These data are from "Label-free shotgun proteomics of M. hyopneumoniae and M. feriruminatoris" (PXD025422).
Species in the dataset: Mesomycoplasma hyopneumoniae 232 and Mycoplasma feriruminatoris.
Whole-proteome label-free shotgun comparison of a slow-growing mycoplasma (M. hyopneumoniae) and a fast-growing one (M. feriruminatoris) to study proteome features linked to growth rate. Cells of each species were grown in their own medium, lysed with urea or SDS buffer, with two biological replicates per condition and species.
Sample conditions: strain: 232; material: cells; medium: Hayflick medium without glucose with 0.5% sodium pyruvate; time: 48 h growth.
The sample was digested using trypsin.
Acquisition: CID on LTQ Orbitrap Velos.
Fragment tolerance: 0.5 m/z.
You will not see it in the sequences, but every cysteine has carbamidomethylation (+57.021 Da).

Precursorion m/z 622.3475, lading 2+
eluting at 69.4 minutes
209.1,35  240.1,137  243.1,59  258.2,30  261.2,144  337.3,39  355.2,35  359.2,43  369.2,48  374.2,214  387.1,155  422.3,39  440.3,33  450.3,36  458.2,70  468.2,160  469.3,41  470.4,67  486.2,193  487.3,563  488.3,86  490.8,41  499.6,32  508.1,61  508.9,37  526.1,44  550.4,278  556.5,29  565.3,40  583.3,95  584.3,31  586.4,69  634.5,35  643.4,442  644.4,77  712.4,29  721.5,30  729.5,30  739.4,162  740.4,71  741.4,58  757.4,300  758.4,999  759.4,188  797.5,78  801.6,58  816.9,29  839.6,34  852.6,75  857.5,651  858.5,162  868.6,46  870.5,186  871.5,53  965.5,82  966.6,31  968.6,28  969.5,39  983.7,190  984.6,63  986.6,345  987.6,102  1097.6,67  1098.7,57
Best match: GSIEVDGVLLNK
ID confidence: 0.99
Modifications: none
Precursor mass error: -1.2 ppm
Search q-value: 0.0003
Precursor neutral mass: 1242.680 Da
Explained peaks:
240.1	b(3)-H2O
243.1	y(2)-H2O
258.2	b(3)
261.2	y(2)
359.2	a(4)
369.2	b(4)-H2O
374.2	y(3)
387.1	b(4)
458.2	a(5)
468.2	b(5)-H2O
486.2	b(5)
487.3	y(4)
488.3	y(4) isotope
550.4	y(10)++
583.3	b(6)-H2O
584.3	b(6)-H2O isotope
586.4	y(5)
643.4	y(6)
644.4	y(6) isotope
739.4	b(8)-H2O
757.4	b(8)
758.4	y(7)
759.4	y(7) isotope
839.6	y(8)-H2O
857.5	y(8)
858.5	y(8) isotope
870.5	b(9)
871.5	b(9) isotope
965.5	b(10)-H2O
966.6	b(10)-H2O isotope
968.6	y(9)-H2O
969.5	y(9)-NH3
983.7	b(10)
984.6	b(10) isotope
986.6	y(9)
987.6	y(9) isotope
1097.6	b(11)
1098.7	b(11) isotope